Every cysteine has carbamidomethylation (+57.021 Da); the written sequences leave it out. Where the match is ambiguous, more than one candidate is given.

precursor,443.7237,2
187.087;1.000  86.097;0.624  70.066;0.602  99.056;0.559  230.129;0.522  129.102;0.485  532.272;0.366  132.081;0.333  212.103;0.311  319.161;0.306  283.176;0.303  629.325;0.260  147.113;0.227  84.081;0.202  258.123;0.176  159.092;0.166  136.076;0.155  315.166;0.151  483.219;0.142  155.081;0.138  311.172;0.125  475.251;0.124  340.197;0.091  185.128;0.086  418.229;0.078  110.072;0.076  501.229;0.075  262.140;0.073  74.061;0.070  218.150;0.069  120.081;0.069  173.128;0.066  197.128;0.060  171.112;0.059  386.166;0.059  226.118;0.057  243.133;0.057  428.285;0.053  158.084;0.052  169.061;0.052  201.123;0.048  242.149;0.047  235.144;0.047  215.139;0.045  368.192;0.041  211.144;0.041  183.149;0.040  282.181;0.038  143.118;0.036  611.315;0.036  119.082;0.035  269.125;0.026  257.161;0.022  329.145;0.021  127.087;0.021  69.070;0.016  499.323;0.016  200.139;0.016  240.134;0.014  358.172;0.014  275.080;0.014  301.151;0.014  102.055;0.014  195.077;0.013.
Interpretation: AWPGGVGDK [99%]
Modified residues: none | Mass error: -1.8 ppm | Intensity explained: 48% | Bonds covered: 7 of 8 | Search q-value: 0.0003 | Precursor neutral mass: 885.433 Da
Peak labels:
147.113,y1
262.140,y2
319.161,y3
418.229,y4
475.251,y5
532.272,y6
629.325,y7
315.166,y7^2+
258.123,b2
129.102,y1-H2O
301.151,y3-H2O
611.315,y7-H2O
230.129,a2
212.103,int PGG
311.172,int PGGV
329.145,int GVGD
368.192,int PGGVG
483.219,int PGGVGD
70.066,immonium P
84.081,immonium K-NH3
159.092,immonium W

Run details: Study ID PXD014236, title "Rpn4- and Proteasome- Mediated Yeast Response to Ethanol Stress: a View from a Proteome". The sample comes from Saccharomyces cerevisiae. Experimental condition: medium: YPD. The peptides come from proteins digested with trypsin. These spectra were measured on Q Exactive HF.